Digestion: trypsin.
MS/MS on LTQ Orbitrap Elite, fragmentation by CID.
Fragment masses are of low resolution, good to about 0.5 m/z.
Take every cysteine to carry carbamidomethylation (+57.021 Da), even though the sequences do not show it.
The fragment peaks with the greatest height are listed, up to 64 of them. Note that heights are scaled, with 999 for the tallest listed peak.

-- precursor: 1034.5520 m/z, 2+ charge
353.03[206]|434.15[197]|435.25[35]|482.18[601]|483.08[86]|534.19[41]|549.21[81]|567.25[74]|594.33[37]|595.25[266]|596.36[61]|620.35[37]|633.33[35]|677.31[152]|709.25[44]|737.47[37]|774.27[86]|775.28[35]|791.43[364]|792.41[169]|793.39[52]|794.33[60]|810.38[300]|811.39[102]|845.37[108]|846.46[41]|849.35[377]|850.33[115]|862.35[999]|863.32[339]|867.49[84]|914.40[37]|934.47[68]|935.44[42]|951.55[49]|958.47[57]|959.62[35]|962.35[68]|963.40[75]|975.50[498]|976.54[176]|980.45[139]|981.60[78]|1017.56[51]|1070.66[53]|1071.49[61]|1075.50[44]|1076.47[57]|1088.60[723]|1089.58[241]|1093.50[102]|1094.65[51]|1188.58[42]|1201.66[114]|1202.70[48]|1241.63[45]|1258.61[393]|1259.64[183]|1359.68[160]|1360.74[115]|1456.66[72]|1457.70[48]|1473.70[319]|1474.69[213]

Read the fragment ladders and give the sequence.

Since the precursor at m/z 1034.5520 has charge 2+, its neutral mass is 2067.089 Da.

With water plus a proton (19.018) as the starting point, the y ladder from the C-terminus reads:
y(n) 434.15: +415.13 = a gap that this step does not resolve
y(n) 549.21: +115.06 = D
y(n) 620.35: +71.14 = A
y(n) 677.31: +56.96 = G
y(n) 791.43: +114.12 = N
y(n) 862.35: +70.92 = A
y(n) 975.50: +113.15 = L/I
y(n) 1088.60: +113.10 = L/I
y(n) 1201.66: +113.06 = L/I
y(n) 1258.61: +56.95 = G
y(n) 1359.68: +101.07 = T
y(n) 1473.70: +114.02 = N
MH+ - last y ion: 594.40 = a gap that this step does not resolve

b series, read from the N-terminus, starting from a proton (1.007):
b(n) 353.03: +352.02 = a gap that this step does not resolve
b(n) 482.18: +129.15 = E
b(n) 595.25: +113.07 = L/I
b(n) 709.25: +114.00 = N
b(n) 810.38: +101.13 = T
b(n) 867.49: +57.11 = G
b(n) 980.45: +112.96 = L/I
b(n) 1093.50: +113.05 = L/I

The steps fix {352.02}ELNTGLLLANGAD{415.13}, where a mass stands for residues that they leave open. Each L may be isoleucine.

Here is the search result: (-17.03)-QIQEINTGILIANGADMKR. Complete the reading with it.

Gap 352.02 -> (-17.03)-QIQ (352.175)
Gap 415.13 -> MKR (415.237)
The whole peptide comes to 2067.078 Da, against 2067.089 measured.

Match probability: 99%
Ion assignments:
- 353.03: b3
- 434.15: y3
- 435.25: y3 isotope
- 482.18: b4
- 483.08: b4 isotope
- 549.21: y4
- 567.25: a5
- 595.25: b5
- 596.36: b5 isotope
- 620.35: y5
- 677.31: y6
- 709.25: b6
- 737.47: y14 2+
- 774.27: y7-NH3
- 775.28: y7-NH3 isotope
- 791.43: y7
- 810.38: b7
- 811.39: b7 isotope
- 845.37: y8-NH3
- 846.46: y8-NH3 isotope
- 849.35: b8-H2O
- 862.35: y8
- 863.32: y8 isotope
- 867.49: b8
- 958.47: y9-NH3
- 959.62: y9-NH3 isotope
- 962.35: b9-H2O
- 963.40: b9-NH3
- 975.50: y9
- 976.54: y9 isotope
- 980.45: b9
- 981.60: b9 isotope
- 1070.66: y10-H2O
- 1071.49: y10-NH3
- 1075.50: b10-H2O
- 1076.47: b10-NH3
- 1088.60: y10
- 1089.58: y10 isotope
- 1093.50: b10
- 1094.65: b10 isotope
- 1188.58: b11-H2O
- 1201.66: y11
- 1202.70: y11 isotope
- 1241.63: y12-NH3
- 1258.61: y12
- 1359.68: y13
- 1360.74: y13 isotope
- 1456.66: y14-NH3
- 1457.70: y14-NH3 isotope
- 1473.70: y14
- 1474.69: y14 isotope